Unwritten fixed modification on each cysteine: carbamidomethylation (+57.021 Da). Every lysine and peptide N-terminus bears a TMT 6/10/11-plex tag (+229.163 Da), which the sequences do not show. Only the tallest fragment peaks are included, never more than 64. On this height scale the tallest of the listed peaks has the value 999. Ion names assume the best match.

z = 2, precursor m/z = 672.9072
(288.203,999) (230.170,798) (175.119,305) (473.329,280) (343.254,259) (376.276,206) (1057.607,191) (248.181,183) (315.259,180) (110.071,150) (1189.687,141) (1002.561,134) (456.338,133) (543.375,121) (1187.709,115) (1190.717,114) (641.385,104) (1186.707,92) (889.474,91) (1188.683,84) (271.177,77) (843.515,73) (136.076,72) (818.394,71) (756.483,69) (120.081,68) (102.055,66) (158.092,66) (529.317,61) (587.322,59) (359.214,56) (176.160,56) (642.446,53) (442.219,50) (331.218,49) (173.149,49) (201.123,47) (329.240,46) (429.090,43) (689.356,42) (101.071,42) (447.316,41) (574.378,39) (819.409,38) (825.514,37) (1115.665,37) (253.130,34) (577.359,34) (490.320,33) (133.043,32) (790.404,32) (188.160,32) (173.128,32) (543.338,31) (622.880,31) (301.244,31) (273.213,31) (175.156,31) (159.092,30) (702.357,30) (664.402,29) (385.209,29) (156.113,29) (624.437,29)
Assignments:
* 175.119 = y1 +R
* 288.203 = y2 +L
* 889.474 = y8
* 1002.561 = y9 +I
* 343.254 = b1 +I
* 456.338 = b2 +I
* 543.375 = b3 +S
* 756.483 = b5 +VN
* 843.515 = b6 +S
* 1057.607 = b8 +VD
* 158.092 = y1-NH3
* 271.177 = y2-NH3
* 315.259 = a1
* 173.128 = IS-CO internal
* 201.123 = IS internal
* 230.170 = tag ion
Peptide call: IISVNSVDLR (99%)
PTMs: only the fixed ones
Elemental formula: C56[13C]4H106N15[15N]O18
Mass error: +1.7 ppm
Intensity explained: 54%
Bond coverage: 7 of 9
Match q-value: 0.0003
Source protein: Disks large homolog 1 (Dlg1, Q62696)

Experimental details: Organism: Rattus norvegicus. Experimental condition: strain: INS-1E; material: cell lysate; medium: Krebs-Ringer bicarbonate HEPES buffer; multiplexed conditions: high glucose 16.7 mM and low glucose 2.5 mM at 5, 30 and 60 min. Digestion: trypsin. The instrument used was LTQ Orbitrap Elite.